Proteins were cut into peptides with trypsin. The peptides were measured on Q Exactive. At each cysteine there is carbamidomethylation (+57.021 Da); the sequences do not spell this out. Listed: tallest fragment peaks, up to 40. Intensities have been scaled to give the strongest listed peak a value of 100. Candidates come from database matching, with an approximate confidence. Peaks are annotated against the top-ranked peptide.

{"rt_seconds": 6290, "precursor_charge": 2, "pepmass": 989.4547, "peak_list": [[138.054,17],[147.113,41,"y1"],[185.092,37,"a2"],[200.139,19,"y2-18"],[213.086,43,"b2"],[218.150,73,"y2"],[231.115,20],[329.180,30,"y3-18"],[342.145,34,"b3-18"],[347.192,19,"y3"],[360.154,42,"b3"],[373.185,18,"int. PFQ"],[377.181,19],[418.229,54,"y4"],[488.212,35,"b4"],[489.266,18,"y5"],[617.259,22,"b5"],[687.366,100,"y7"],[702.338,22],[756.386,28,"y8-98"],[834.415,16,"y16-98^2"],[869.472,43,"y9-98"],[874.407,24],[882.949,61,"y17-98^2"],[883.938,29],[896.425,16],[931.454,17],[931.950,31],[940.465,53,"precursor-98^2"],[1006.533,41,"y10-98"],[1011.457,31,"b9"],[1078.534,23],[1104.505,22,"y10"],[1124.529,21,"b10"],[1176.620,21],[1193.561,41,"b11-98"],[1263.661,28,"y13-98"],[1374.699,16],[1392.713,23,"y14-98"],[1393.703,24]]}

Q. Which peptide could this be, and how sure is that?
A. DPFQESGLHLS[Phospho]PTAAEAK
Confidence: 0.99

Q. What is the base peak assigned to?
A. Identity of m/z 687.366: y7 - the last 7 residues (PTAAEAK), charge 1+.